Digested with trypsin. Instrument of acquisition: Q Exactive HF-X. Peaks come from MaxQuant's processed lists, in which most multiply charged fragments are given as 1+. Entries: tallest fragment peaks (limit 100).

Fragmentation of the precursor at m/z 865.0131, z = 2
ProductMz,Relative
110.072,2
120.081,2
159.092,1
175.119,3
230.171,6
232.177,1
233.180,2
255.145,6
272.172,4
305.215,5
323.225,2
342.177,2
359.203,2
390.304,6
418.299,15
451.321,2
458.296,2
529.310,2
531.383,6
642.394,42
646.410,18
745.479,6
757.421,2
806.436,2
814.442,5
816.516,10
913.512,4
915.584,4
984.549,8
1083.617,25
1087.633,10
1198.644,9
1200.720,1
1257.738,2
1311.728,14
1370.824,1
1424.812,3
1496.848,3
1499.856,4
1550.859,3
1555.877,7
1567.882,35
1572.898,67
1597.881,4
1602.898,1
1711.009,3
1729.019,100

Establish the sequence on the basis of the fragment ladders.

A neutral mass of 1728.012 Da follows from the precursor at m/z 865.0131 with charge 2+.

y series | from C-terminus | start H2O + H+ (19.018):
y1 175.119: +156.101 = R
y2 272.172: +97.053 = P
y3 359.203: +87.031 = S
y5 529.310: +170.107 = a gap that fits A + V, or G + L/I (order open)
y6 642.394: +113.084 = L/I
y7 757.421: +115.027 = D
y8 814.442: +57.021 = G
y9 913.512: +99.070 = V
y10 984.549: +71.037 = A
y11 1083.617: +99.068 = V
y12 1198.644: +115.027 = D
y13 1311.728: +113.084 = L/I
Gap between the last y ion and the whole peptide (MH+): 417.29 = L/I with the terminal +304.21

b series, read from the N-terminus, beginning at a proton (1.007):
b1 418.299: +417.292 = L/I with the terminal +304.21
b2 531.383: +113.084 = L/I
b3 646.410: +115.027 = D
b4 745.479: +99.069 = V
b5 816.516: +71.037 = A
b6 915.584: +99.068 = V
b8 1087.633: +172.049 = a gap that fits D + G (order open)
b9 1200.720: +113.087 = L/I
b10 1257.738: +57.018 = G
b11 1370.824: +113.086 = L/I
Last b -> MH+ - H2O (whole peptide): 340.18 = an unassigned stretch

Peptide match [TMTpro]-LLDVAVGDLGLSPR; calc. mass 1728.011 Da. These steps cannot tell L from I.

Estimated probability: 0.99
Marked peaks:
175.12,y1
255.15,y2-NH3
272.17,y2
305.22,tag ion
342.18,y3-NH3
359.20,y3
390.30,a1
418.30,b1
529.31,y5
531.38,b2
642.39,y6
646.41,b3
745.48,b4
757.42,y7
814.44,y8
816.52,b5
913.51,y9
915.58,b6
984.55,y10
1083.62,y11
1087.63,b8
1198.64,y12
1200.72,b9
1257.74,b10
1311.73,y13
1370.82,b11
1729.02,p